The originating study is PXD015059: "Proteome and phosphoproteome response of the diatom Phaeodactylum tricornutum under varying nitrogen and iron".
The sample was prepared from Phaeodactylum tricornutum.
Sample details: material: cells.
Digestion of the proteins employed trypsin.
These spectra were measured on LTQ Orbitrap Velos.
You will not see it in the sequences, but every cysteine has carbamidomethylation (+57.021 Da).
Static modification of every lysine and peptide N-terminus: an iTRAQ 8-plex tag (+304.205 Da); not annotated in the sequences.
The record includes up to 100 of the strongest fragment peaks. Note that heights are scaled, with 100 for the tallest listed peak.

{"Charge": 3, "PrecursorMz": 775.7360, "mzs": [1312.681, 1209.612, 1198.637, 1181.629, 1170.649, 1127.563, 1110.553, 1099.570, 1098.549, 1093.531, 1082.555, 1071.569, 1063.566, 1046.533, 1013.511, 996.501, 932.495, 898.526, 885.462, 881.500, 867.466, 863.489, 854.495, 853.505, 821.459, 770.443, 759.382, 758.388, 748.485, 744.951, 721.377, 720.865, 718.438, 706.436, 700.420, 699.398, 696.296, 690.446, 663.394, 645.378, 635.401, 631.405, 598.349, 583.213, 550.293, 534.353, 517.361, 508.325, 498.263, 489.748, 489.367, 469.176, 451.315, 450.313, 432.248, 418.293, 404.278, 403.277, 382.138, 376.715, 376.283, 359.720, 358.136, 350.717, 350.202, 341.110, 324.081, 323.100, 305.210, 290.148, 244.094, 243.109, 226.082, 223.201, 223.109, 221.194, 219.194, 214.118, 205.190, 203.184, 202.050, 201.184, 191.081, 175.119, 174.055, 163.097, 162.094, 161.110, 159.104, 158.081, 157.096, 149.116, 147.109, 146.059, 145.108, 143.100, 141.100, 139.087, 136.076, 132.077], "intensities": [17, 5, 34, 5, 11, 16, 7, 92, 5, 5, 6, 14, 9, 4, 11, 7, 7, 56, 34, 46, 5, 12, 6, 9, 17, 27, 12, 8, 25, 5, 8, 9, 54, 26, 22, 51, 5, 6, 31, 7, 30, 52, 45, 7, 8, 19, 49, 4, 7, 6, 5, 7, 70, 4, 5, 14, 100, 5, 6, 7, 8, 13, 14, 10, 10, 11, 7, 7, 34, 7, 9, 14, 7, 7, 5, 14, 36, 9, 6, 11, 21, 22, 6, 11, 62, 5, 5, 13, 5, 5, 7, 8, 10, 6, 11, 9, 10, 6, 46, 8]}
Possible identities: {"VLNSYW[Dioxidation]VNQDATM[Oxidation]K": "fairly high, 90%"}
Mods: dioxidation on W6 and oxidation on M13; Elemental formula: C88[13C]14H161N25[15N]2O32S; Error: -3.0 ppm; Explained intensity: 63%; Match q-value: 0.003; Organism: Phaeodactylum tricornutum; Measured neutral mass: 2324.186 Da
Labelled peaks: 136.076 immonium Y; 214.118 int(VN); 243.109 int(NQ); 244.094 int(QD); 305.210 tag ion; 350.202 y3^2; 358.136 int(NQD); 376.283 a1; 376.715 y4-18^2; 382.138 int(YW[Dioxidation]); 404.278 b1; 451.315 y1; 489.367 a2; 498.263 y6-18^2; 517.361 b2; 534.353 y2-64; 583.213 int(NSYW[Dioxidation]); 598.349 y2; 631.405 b3; 635.401 y3-64; 690.446 a4; 699.398 y3; 700.420 b4-18; 706.436 y4-64; 718.438 b4; 770.443 y4; 821.459 y5-64; 853.505 a5; 863.489 b5-18; 881.500 b5; 885.462 y5; 996.501 y6-17; 1013.511 y6; 1063.566 y7-64; 1071.569 a6; 1082.555 b6-17; 1099.570 b6; 1127.563 y7; 1170.649 a7; 1198.637 b7; 1209.612 y8-17; 1312.681 b8